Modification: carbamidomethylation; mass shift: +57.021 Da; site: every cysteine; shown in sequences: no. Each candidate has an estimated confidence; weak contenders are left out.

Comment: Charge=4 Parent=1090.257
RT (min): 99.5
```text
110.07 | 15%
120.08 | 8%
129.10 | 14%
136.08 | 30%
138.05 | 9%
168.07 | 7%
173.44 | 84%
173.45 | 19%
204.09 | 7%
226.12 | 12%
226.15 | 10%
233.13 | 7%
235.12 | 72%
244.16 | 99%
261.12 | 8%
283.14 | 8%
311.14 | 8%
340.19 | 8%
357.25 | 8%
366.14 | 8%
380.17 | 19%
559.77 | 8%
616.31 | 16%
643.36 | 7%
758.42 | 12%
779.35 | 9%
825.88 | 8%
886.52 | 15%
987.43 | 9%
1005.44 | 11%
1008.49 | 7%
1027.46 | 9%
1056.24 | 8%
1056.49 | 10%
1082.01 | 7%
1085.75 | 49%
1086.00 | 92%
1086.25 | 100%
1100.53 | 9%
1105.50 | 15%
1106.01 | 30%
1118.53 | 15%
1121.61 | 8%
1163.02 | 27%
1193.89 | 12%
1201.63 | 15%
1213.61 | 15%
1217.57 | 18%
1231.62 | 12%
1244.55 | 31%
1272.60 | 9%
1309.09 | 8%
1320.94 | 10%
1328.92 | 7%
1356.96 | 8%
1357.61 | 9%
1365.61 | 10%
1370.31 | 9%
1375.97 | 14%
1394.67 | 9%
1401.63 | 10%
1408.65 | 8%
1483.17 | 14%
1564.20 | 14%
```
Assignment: HPYFYAPELLYYANKYN[Deamidated]GVFQECCQAEDKGACLLPK - firm
Calculated monoisotopic mass: 4356.9959 Da
Explained intensity: 76%
Bond coverage: 18 of 35
Observed mass: 4356.999 Da
Residues whose order the peaks leave open: H1-P2, F4-Y5, P7-E8, Y12-A13, N14-K15, G18-V19, F20-Q25, A26-D28, G30-L33, P35-K36
Fragment ions:
- y2 +PK, 244.16
- y3 +L, 357.25
- y7, 758.42
- y8 +K, 886.52
- y11 +AED, 1201.63
- y17++, 1027.46
- y19++ +GV, 1105.50
- y20++ +N[Deamidated], 1163.02
- y21++ +Y, 1244.55
- y23++ +NK, 1365.61
- y26++ +YYA, 1564.20
- y30+++, 1193.89
- y31+++ +A, 1217.57
- y33+++ +FY, 1320.94
- b2 +HP, 235.12
- b6, 779.35
- b8 +PE, 1005.44
- b9 +L, 1118.53
- b9++, 559.77
- b10 +L, 1231.62
- b10++, 616.31
- b11 +Y, 1394.67
- y1-H2O, 129.10
- y2-H2O, 226.15
- b3-H2O, 380.17
- b8-H2O, 987.43
- b9-H2O, 1100.53
- b10-H2O, 1213.61
- b16-H2O++, 1008.49
- prec-H2O++++, 1085.75
- prec-NH3++++, 1086.00
- int(PY-CO), 233.13
- int(PY), 261.12
- int(YF-CO), 283.14
- int(YF), 311.14
- int(PEL), 340.19
- imm(H), 110.07
- imm(F), 120.08
- imm(Y), 136.08
- prec-NH3++++ isotope, 1086.25
- y19++ isotope, 1106.01

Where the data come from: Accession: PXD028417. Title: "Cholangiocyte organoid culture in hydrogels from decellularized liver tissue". The analysed material came from Homo sapiens. Human intrahepatic cholangiocyte organoids were grown in hydrogels made from decellularized human liver extracellular matrix or in mouse tumor-derived basement membrane extract. Cells were labelled with heavy SILAC amino acids so that cell-produced proteins could be separated from hydrogel-derived ECM, and cell-free hydrogels served as negative controls. Recorded for this sample: run type: medium control; material: liver extracellular matrix hydrogel without cells; medium: human liver extracellular matrix hydrogel. The sample was digested using trypsin. Fragment spectra were generated by HCD and measured on Orbitrap Fusion.